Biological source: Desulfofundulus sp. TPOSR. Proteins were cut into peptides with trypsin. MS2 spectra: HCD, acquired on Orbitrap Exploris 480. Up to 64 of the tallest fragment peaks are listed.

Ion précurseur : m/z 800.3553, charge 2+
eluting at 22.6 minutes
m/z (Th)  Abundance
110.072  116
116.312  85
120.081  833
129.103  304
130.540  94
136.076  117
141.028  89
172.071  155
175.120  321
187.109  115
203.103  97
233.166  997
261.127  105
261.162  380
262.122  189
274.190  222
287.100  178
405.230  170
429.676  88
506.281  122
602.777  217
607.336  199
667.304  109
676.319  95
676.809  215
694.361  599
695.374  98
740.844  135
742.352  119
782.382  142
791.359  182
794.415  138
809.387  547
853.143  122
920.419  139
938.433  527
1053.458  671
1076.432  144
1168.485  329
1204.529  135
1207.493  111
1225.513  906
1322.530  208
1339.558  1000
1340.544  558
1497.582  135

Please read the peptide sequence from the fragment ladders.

With m/z 800.3553 and charge 2+, the precursor has a neutral mass of 1598.696 Da.

Series: y; read from: C-terminus; start: water plus a proton (19.018):
y1 175.120: +156.102 = R
y2 274.190: +99.070 = V
y3 405.230: +131.040 = M
y4 506.281: +101.051 = T
y6 694.361: +188.080 = a gap that may be G + M, or S + T (this step gives no order)
y7 809.387: +115.026 = D
y8 938.433: +129.046 = E
y9 1053.458: +115.025 = D
y10 1168.485: +115.027 = D
y11 1225.513: +57.028 = G
y12 1339.558: +114.045 = N
From the final y ion to the whole peptide (MH+): 260.15 = a gap that may be F + L/I (this step gives no order)

Combined: [gap 260.15]NGDDED[gap 188.080]TMVR. These steps give only the mass of each gap.

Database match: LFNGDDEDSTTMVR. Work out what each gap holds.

Gap 260.15 -> LF (260.152)
Gap 188.080 -> ST (188.080)
Peptide mass: 1598.688 Da (calculated).

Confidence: 0.99
Peaks accounted for: 175.120: y1; 274.190: y2; 405.230: y3; 506.281: y4; 694.361: y6; 809.387: y7; 938.433: y8; 1053.458: y9; 1168.485: y10; 1225.513: y11; 1339.558: y12; 261.162: b2; 920.419: y8-18; 1207.493: y11-18; 1322.530: y12-17; 1076.432: b10-18; 233.166: a2; 791.359: precursor-18^2; 172.071: internal NG; 203.103: internal TT; 262.122: internal FN; 287.100: internal NGD; 120.081: F immonium